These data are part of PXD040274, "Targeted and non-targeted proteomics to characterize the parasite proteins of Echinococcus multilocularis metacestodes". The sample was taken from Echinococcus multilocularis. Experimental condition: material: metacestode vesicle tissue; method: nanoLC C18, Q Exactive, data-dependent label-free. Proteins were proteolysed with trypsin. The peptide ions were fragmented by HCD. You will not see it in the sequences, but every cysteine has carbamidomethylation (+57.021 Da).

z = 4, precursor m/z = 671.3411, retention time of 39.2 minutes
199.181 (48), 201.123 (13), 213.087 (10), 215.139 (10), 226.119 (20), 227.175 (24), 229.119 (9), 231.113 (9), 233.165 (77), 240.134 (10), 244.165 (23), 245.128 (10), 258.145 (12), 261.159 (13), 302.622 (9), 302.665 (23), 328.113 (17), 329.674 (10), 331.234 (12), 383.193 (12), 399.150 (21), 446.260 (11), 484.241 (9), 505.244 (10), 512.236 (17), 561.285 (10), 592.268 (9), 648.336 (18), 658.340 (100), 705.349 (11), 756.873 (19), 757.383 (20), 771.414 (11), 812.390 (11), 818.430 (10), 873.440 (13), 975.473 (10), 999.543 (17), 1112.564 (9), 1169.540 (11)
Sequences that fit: {"LLLADASSHSYLSHGMIEVPGLDEK": "about even"}
Observed mass: 2681.335 Da
Peak assignments: a2 199.18, b2 227.18, y2-H2O 258.15, y6(2+) 329.67, internal-EVPG 383.19, internal-PGLDE 512.24, y5 561.29, y6 658.34, b8 771.41, y9 999.54, y10-H2O 1112.56
Apparently also in the isolation window: GKFSDLPQVAQPFVGHWANVCTPK/4 at m/z 671.59, with y2 244.17, y4 505.24, b6 648.34, b8 873.44, y8 975.47